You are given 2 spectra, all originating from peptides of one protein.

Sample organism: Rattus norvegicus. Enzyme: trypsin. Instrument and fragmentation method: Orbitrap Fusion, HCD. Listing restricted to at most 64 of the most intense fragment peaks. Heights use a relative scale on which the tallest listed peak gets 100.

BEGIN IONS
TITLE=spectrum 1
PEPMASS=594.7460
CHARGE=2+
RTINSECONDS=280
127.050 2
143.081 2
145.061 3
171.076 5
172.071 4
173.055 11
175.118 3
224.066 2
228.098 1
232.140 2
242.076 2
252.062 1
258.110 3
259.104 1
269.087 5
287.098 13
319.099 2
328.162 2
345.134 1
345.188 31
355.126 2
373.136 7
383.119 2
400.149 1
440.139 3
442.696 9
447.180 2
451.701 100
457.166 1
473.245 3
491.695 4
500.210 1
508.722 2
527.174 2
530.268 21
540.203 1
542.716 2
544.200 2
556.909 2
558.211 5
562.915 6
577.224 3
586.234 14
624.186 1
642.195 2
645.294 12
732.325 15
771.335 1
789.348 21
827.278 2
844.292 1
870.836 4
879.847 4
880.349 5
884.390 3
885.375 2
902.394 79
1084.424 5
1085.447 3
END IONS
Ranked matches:
* DGNP[+15.9949]GSDGQP[+15.9949]GR (probable)
Marked peaks:
ion	m/z
internal-P[+15.9949]G-CO	143.08
a2	145.06
internal-P[+15.9949]G	171.08
internal-GN	172.07
b2	173.06
y1	175.12
internal-NP[+15.9949]	228.10
y2	232.14
internal-P[+15.9949]GS	258.11
a3	259.10
b3-H2O	269.09
b3	287.10
y3-NH3	328.16
y3	345.19
internal-P[+15.9949]GSD	373.14
b4-NH3	383.12
b4	400.15
b5-NH3	440.14
y9-H2O^2	442.70
y9^2	451.70
b5	457.17
y4	473.25
y10-NH3^2	500.21
y10^2	508.72
b6-NH3	527.17
y5	530.27
b6	544.20
internal-P[+15.9949]GSDGQ	558.21
precursor-NH3^2	586.23
b7-NH3	642.20
y6	645.29
y7	732.33
y8-H2O	771.34
y8	789.35
b9-NH3	827.28
y9-H2O	884.39
y9-NH3	885.38
y9	902.39

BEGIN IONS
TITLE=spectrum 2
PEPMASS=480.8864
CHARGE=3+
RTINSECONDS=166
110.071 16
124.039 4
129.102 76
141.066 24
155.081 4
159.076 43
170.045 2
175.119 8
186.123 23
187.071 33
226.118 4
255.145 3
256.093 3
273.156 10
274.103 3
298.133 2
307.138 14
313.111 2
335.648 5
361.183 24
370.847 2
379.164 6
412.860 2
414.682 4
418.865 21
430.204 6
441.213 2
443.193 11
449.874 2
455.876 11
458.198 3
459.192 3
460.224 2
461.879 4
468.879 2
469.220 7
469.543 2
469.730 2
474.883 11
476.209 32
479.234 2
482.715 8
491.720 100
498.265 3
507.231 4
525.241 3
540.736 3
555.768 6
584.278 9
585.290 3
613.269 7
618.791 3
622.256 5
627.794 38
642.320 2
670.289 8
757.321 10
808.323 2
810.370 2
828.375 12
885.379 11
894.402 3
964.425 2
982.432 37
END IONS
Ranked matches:
* GESGKPGASGHN[+0.9840]GER (confident)
Marked peaks:
ion	m/z
imm H	110.07
internal-PG	155.08
a2	159.08
y1	175.12
internal-GK	186.12
b2	187.07
internal-PGA	226.12
internal-SGK-H2O	255.15
b3-H2O	256.09
internal-SGK	273.16
b3	274.10
y5-H2O^2	298.13
y5^2	307.14
b4-H2O	313.11
y6^2	335.65
y3	361.18
y7^2	379.16
y8^2	414.68
y13^3	418.87
b5-H2O	441.21
y9^2	443.19
y4-H2O	458.20
y14^3	461.88
precursor-H2O^3	474.88
y4	476.21
y10-H2O^2	482.72
y10^2	491.72
internal-PGASGH	507.23
b12^2	540.74
y11^2	555.77
y12^2	584.28
y5	613.27
y13-H2O^2	618.79
y13^2	627.79
y6	670.29
y7	757.32
b10-H2O	810.37
y9	885.38
y10-H2O	964.43
y10	982.43

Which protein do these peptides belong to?
Collagen alpha-1(III) chain (Col3a1, P13941).

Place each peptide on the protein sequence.
GESGKPGASGHNGER (977-991), DGNPGSDGQPGR (1012-1023).

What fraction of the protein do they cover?
27 of the 1463 residues, or 2%.